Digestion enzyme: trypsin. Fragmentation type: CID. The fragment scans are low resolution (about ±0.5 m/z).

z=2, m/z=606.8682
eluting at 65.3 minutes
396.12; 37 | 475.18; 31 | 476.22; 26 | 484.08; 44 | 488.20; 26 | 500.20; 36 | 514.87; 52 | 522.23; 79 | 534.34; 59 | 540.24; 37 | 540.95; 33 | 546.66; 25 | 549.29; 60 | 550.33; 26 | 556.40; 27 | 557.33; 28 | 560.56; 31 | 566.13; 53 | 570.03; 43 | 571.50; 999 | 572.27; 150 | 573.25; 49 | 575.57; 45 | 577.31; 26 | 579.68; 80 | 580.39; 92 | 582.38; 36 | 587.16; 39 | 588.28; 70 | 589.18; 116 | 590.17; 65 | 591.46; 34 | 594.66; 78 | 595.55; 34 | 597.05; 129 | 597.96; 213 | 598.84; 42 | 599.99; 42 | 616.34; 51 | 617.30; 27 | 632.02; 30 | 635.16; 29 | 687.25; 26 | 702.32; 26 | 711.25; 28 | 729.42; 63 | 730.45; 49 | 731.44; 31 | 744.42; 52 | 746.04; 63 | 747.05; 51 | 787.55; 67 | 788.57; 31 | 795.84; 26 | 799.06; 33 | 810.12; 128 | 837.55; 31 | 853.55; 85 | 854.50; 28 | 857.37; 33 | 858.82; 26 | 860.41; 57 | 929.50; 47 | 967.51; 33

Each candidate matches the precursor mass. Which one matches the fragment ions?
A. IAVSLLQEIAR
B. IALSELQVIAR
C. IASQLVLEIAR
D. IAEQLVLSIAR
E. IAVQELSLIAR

Option: A; peptide: IAVSLLQEIAR. Compare the matched b and y ions: 10 for A, 4 for B, 5 for C, 4 for D and 6 for E.

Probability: 99%
Marked peaks:
y(4)+: 488.20
precursor-H2O++: 597.96
y(5)+: 616.34
y(5)+ iso1: 617.30
y(6)+: 729.42
b(8)-NH3+: 837.55
y(8)+: 929.50
b(9)+: 967.51